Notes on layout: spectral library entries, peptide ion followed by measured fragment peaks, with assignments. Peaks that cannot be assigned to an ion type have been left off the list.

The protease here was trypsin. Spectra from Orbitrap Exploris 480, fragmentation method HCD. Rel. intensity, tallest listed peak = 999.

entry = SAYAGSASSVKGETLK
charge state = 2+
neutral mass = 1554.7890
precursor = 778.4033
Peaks
129.102 : 141 y1-18
131.081 : 105 a2
136.076 : 999 imm(Y)
147.113 : 201 y1
159.076 : 140 b2
231.097 : 111 internal ET
235.107 : 109 internal AY
322.139 : 662 b3
361.243 : 101 y3
393.176 : 168 b4
450.198 : 74 b5
519.220 : 75 b6-18
547.309 : 201 y5
553.806 : 73 y11(2+)
582.316 : 280 y12(2+)
590.256 : 75 b7-18
617.835 : 471 y13(2+)
675.403 : 180 y6
690.361 : 79 y14-18(2+)
699.366 : 697 y14(2+)
769.392 : 290 p-18(2+)
774.470 : 84 y7
861.502 : 187 y8
948.534 : 472 y9
1019.573 : 398 y10
1106.603 : 325 y11
1145.613 : 77 y12-18
1163.626 : 949 y12
1195.567 : 111 b13
1234.663 : 506 y13
1397.722 : 82 y14
Conf.: very strong